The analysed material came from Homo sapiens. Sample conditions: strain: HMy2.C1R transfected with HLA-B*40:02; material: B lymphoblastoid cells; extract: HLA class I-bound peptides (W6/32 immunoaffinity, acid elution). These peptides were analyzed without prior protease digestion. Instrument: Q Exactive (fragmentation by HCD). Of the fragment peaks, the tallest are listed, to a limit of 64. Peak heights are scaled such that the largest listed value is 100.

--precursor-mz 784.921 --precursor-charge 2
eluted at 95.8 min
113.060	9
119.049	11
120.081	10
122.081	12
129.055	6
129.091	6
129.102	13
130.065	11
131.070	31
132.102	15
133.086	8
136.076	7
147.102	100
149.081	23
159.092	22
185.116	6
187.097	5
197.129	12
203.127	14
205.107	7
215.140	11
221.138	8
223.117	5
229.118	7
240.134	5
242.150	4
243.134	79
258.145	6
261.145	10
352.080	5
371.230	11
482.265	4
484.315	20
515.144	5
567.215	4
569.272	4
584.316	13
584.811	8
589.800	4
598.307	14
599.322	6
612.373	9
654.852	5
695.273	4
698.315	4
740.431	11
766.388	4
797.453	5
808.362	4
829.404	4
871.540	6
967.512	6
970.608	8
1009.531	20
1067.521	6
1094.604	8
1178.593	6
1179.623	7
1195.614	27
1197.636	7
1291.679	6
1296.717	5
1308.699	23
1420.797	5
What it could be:
  KEIIQQGPDWLEL: 99%
Mods: none; Explained intensity: 41%; Backbone bonds with an ion: 10 of 12; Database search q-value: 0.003; Protein match: Kinesin-like protein KIF2C (KIF2C, Q99661); Position in protein: 653-665; Observed mass: 1567.827 Da
Ion assignments:
132.102 y1
159.092 immonium W
240.134 b2-H2O
242.150 int. IQ
243.134 y2-H2O
258.145 b2
261.145 y2
371.230 b3
484.315 b4
589.800 b10-NH3²⁺
598.307 b10²⁺
612.373 b5
654.852 b11²⁺
740.431 b6
797.453 b7
829.404 y7
1009.531 b9
1067.521 y9-H2O
1178.593 b10-NH3
1195.614 b10
1291.679 b11-NH3
1308.699 b11